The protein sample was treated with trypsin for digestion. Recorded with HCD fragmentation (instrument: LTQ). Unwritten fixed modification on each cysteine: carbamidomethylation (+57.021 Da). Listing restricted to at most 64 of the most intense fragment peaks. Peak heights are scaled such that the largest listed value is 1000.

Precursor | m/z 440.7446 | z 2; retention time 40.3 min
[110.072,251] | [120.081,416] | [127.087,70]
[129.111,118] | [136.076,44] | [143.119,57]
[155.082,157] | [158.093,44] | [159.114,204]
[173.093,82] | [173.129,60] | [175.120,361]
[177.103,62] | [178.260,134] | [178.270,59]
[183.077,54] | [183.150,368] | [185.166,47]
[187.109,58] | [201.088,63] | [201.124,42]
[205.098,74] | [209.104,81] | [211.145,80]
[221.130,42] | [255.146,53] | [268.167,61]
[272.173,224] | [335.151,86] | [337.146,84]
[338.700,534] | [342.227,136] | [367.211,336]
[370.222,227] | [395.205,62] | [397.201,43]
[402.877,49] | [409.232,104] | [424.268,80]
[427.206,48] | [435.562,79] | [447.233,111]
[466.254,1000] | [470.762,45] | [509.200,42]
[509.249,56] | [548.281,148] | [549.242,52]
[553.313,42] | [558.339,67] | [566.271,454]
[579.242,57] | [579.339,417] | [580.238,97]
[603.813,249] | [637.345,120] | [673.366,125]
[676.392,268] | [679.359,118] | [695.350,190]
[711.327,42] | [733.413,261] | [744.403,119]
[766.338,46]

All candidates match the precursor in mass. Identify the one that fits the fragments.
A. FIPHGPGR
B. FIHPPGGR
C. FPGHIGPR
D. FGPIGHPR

Option D: FGPIGHPR. In terms of matched b and y ions, the counts are 3 for A, 3 for B, 5 for C and 10 for D.

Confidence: secure, 99%
Assignments: 466.254 y4, 338.700 y6²⁺, 579.339 y5, 120.081 imm F, 183.150 int PI-CO, 175.120 y1, 367.211 y7²⁺, 676.392 y6, 733.413 y7, 110.072 imm H, 272.173 y2, 155.082 int GP, 409.232 y3, 211.145 int PI, 205.098 b2, 127.087 int GP-CO, 177.103 a2, 268.167 int GPI, 255.146 y2-NH3, 158.093 y1-NH3